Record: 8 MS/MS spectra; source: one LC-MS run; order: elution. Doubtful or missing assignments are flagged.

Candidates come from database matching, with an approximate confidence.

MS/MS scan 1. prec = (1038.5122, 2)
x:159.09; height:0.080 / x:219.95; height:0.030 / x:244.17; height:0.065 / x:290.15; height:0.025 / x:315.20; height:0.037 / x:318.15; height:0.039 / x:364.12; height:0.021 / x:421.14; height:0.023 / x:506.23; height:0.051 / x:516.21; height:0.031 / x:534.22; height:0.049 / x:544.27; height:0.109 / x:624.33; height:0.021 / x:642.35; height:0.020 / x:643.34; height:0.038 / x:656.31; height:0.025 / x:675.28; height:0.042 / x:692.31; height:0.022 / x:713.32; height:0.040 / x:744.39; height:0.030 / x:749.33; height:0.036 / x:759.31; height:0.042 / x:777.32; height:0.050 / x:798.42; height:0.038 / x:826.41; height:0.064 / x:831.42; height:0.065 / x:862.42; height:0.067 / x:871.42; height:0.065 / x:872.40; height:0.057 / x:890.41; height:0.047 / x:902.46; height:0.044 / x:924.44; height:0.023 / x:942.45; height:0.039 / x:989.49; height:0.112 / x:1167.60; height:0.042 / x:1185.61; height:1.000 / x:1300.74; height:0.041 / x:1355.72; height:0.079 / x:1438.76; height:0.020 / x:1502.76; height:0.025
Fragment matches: {"159.09": "Imm-W", "244.17": "y2+", "315.20": "y3+", "318.15": "M[Oxidation]GI internal", "364.12": "SEM[Oxidation] internal", "421.14": "SEM[Oxidation]G internal", "544.27": "y6+", "643.34": "y7+", "656.31": "b6-CH4SO+", "713.32": "b7-CH4SO+", "744.39": "y8+", "749.33": "a7+", "759.31": "b7-H2O+", "777.32": "b7+", "826.41": "b8-CH4SO+", "831.42": "y9+", "862.42": "a8+", "872.40": "b8-H2O+", "890.41": "b8+", "902.46": "y10+", "989.49": "y11+", "1167.60": "y13-H2O+", "1185.61": "y13+", "1355.72": "y15+", "1438.76": "y16-CH4SO+", "1502.76": "y16+"}
Proposed sequence: IGWSEM[Oxidation]GIPVSASTVGGDAPK via the M+1 peak
Estimated probability: 99%

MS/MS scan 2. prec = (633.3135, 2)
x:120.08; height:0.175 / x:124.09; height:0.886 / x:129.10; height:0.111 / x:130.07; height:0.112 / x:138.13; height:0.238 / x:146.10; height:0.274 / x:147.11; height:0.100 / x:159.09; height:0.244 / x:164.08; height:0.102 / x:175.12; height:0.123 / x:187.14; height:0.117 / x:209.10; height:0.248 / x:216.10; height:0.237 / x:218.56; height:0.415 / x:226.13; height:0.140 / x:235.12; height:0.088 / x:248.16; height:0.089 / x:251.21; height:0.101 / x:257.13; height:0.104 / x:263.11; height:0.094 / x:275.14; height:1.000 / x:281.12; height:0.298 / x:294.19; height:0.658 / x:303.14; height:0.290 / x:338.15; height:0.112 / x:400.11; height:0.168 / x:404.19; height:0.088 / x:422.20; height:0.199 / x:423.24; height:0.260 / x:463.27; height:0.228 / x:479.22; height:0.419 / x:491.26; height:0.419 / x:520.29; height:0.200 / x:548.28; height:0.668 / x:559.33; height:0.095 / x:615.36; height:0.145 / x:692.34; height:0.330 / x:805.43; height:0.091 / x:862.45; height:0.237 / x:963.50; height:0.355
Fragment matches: {"120.08": "Imm-F", "129.10": "y1-H2O+", "147.11": "y1+", "248.16": "y2+", "275.14": "a2+", "303.14": "b2+", "404.19": "b3+", "692.34": "y6+", "805.43": "y7+", "862.45": "y8+", "963.50": "y9+"}
Proposed sequence: [Delta:H(2)C(2)]-EFTGLGNC[Carbamidomethyl]LTK
Estimated probability: 85%

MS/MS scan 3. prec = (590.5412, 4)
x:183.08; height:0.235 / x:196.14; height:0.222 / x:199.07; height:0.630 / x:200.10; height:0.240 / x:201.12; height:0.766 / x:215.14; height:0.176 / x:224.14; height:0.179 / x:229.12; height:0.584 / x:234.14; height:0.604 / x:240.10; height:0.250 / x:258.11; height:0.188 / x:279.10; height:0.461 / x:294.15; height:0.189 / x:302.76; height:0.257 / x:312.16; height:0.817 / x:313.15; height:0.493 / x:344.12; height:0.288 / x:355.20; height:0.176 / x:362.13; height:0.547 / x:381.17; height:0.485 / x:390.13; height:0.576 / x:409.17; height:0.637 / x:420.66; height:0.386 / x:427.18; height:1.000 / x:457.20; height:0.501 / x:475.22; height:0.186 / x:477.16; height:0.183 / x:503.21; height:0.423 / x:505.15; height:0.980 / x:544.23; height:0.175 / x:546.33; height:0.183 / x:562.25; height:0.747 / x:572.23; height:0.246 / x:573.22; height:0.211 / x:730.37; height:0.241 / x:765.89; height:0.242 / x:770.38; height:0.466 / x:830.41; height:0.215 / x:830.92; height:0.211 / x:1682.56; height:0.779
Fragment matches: {"183.08": "b2-NH3+", "200.10": "b2+", "201.12": "y4-NH3++", "234.14": "y2+", "457.20": "b4+", "546.33": "y5+", "730.37": "y13++", "765.89": "y14++", "830.41": "y15++"}
Proposed sequence: AQQELEEAEERADLAEQAISK via the M+1 peak
Estimated probability: 90%

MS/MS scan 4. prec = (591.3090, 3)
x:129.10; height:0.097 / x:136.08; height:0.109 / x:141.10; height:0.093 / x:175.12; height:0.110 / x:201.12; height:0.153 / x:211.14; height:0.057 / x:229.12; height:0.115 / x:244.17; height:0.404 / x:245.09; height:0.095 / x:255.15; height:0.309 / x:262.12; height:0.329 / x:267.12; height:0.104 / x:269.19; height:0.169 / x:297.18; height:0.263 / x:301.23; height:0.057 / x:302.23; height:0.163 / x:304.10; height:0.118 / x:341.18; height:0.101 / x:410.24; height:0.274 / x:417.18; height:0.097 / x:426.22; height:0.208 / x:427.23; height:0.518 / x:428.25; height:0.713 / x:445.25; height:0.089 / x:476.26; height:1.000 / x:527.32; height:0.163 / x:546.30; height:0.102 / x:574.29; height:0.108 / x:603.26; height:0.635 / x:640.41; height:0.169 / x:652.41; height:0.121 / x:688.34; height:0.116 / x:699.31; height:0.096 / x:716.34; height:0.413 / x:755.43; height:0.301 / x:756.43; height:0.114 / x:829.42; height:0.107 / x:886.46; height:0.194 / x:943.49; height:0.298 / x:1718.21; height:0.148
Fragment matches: {"129.10": "y1-H2O+", "201.12": "DL-CO internal", "229.12": "DL internal", "244.17": "y2+", "304.10": "GMD internal", "410.24": "y4-H2O+", "428.25": "y4+", "527.32": "y5+", "603.26": "b5+", "640.41": "y6+", "688.34": "a6+", "699.31": "b6-NH3+", "716.34": "b6+", "755.43": "y7+", "829.42": "b7+", "886.46": "prec++", "943.49": "y9+"}
Proposed sequence: K[Carbamidomethyl]GMNDLLGMDLVPSPK
Estimated probability: 45%
Other possibilities: [Carbamidomethyl]-KGMNDLLGMDLVPSPK - 25%

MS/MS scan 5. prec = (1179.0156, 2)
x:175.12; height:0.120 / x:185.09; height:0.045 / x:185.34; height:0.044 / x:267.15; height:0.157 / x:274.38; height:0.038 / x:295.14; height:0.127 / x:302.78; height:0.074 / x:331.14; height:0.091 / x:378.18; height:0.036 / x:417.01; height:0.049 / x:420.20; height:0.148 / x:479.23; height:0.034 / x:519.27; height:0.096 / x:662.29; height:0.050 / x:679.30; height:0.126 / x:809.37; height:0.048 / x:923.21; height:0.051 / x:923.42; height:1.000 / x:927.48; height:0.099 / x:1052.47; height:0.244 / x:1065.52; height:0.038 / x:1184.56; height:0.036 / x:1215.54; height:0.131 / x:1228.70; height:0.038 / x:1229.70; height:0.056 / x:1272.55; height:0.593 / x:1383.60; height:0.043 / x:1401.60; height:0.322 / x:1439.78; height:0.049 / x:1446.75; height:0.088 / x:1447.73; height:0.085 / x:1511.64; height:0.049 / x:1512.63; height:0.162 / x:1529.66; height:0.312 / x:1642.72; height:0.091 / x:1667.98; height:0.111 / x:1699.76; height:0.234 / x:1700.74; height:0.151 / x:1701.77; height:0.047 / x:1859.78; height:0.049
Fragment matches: {"175.12": "y1+", "267.15": "a2+", "295.14": "b2+", "331.14": "C[Carbamidomethyl]GL internal", "378.18": "b3-H2O+", "420.20": "y3+", "479.23": "b4-H2O+", "519.27": "y4+", "679.30": "y5+", "809.37": "b7-H2O+", "923.42": "y7+", "1052.47": "y8+", "1215.54": "y9+", "1272.55": "y10+", "1383.60": "y11-H2O+", "1401.60": "y11+", "1511.64": "y12-H2O+", "1512.63": "y12-H2O+ isotope", "1529.66": "y12+", "1642.72": "y13+", "1699.76": "y14+", "1859.78": "y15+"}
Proposed sequence: FFTTC[Carbamidomethyl]GLQEGYEPFC[Carbamidomethyl]VNMR via the M+1 peak
Estimated probability: 99%

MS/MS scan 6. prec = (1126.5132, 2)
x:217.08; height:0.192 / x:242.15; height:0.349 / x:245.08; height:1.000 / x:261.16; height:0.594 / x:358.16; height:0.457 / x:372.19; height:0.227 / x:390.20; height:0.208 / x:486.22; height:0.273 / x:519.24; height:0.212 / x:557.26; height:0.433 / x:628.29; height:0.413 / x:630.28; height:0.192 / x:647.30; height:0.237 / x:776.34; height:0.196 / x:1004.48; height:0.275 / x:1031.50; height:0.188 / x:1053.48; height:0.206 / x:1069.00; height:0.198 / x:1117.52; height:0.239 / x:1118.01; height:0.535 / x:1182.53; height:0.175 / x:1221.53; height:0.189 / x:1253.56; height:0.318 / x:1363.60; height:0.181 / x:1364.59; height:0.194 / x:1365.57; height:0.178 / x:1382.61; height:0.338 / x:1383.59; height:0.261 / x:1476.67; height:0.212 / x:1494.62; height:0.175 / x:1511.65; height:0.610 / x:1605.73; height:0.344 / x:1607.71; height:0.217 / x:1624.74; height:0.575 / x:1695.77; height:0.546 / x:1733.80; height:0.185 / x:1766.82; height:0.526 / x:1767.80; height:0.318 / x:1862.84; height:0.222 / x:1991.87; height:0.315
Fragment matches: {"217.08": "a2+", "242.15": "LQ internal", "245.08": "b2+", "261.16": "y2+", "358.16": "b3+", "372.19": "y3-H2O+", "390.20": "y3+", "486.22": "b4+", "519.24": "y4+", "557.26": "b5+", "628.29": "b6+", "630.28": "y5-NH3+", "647.30": "y5+", "776.34": "y6+", "1004.48": "y18++", "1031.50": "y9+", "1053.48": "b10-NH3+", "1069.00": "y19++", "1118.01": "prec-NH3++", "1182.53": "y10+", "1221.53": "b11+", "1253.56": "y11+", "1363.60": "b13+", "1364.59": "y12-H2O+", "1365.57": "y12-NH3+", "1382.61": "y12+", "1476.67": "b14+", "1494.62": "y13-NH3+", "1511.65": "y13+", "1605.73": "b15+", "1607.71": "y14-NH3+", "1624.74": "y14+", "1695.77": "y15+", "1733.80": "b16+", "1766.82": "y16+", "1862.84": "b17+", "1991.87": "b18+"}
Proposed sequence: DELQAALEEAEAALEQEENK with a sodium ion in place of a proton (+21.982 Da); the site is not settled
Estimated probability: 90%

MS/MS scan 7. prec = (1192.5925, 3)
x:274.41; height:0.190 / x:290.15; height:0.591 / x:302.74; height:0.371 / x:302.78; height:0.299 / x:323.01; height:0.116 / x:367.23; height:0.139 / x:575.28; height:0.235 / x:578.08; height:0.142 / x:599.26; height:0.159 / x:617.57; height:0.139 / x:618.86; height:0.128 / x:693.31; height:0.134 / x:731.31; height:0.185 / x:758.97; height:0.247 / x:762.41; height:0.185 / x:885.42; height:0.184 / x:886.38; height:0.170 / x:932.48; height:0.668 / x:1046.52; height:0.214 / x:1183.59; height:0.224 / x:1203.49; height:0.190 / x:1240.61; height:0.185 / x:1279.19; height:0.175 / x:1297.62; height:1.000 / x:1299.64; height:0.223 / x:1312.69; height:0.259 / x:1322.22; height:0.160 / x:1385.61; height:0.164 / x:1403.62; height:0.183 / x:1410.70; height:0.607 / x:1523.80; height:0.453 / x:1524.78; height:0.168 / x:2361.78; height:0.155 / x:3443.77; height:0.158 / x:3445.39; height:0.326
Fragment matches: {"290.15": "y2+", "575.28": "y5+", "693.31": "b12-H2O++", "762.41": "y14++", "885.42": "b16-H2O++", "886.38": "b8+", "932.48": "y8+", "1046.52": "y9+", "1183.59": "y10+", "1203.49": "b10+", "1240.61": "y11+", "1297.62": "y12+", "1385.61": "b12-H2O+", "1403.62": "b12+", "1410.70": "y13+", "1523.80": "y14+", "3443.77": "y31+"}
Proposed sequence: EGVNFSHDMWTVGLITYVLLGGHNPFLGIDDR via the M+3 peak
Estimated probability: 90%

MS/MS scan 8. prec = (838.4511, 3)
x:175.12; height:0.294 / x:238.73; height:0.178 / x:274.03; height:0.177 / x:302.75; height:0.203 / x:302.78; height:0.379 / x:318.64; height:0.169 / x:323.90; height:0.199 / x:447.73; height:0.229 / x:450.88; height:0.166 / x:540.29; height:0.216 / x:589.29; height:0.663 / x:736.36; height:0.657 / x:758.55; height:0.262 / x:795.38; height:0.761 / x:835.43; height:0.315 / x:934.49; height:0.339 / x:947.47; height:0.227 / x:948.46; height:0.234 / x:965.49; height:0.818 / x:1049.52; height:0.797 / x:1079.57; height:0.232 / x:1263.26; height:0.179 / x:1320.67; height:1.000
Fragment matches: {"175.12": "y1+", "447.73": "b8++", "589.29": "y5+", "736.36": "y6+", "795.38": "b7+", "835.43": "y7+", "934.49": "y8+", "947.47": "b9-H2O+", "948.46": "b9-NH3+", "965.49": "b9+", "1049.52": "y9+", "1320.67": "y12+"}
Proposed sequence: QHMLADVVAIIGTLDVVFGEIDR via the M+2 peak
Estimated probability: 90%

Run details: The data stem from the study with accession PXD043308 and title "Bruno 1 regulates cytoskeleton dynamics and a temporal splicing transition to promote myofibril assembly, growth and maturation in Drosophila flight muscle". The origin of the sample is Drosophila melanogaster. Recorded for this sample: material: flight muscle. The peptides come from proteins digested with trypsin. Mass spectrometer Q Exactive HF, fragmentation HCD.